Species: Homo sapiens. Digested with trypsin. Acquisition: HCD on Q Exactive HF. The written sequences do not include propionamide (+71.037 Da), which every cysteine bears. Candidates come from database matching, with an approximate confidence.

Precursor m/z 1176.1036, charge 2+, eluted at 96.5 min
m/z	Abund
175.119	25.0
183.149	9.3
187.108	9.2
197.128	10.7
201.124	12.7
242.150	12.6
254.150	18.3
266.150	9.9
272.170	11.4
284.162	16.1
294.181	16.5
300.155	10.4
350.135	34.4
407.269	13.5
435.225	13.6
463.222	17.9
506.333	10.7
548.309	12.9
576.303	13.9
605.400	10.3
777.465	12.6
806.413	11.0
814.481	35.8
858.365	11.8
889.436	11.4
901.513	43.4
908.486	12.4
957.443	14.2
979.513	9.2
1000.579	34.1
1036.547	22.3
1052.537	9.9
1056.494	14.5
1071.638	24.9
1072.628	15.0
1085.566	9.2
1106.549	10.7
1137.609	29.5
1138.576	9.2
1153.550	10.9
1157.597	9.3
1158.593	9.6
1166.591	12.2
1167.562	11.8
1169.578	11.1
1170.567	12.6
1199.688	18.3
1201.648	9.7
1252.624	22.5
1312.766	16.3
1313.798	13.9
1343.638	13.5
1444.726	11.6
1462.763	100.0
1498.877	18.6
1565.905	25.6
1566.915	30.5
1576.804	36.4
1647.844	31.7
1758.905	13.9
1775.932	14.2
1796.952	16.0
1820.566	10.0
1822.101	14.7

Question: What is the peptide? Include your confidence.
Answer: YADLLQANPLDTGAMGDVVIFK, 99%

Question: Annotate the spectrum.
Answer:
242.150,LQ internal
294.181,y2
300.155,ADL internal
350.135,b3
407.269,y3
435.225,a4
463.222,b4
506.333,y4
548.309,a5
576.303,b5
605.400,y5
777.465,y7
889.436,b8
908.486,y8
979.513,y9
1036.547,y10
1085.566,y21-H2O^2
1137.609,y11
1252.624,y12
1444.726,y14-H2O
1462.763,y14
1576.804,y15
1647.844,y16
1758.905,y17-NH3
1775.932,y17

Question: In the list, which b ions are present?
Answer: b3, b4, b5 and b8.

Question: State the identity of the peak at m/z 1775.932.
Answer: The ion observed at m/z 1775.932 is y17. It represents the last 17 residues (QANPLDTGAMGDVVIFK), charge 1+.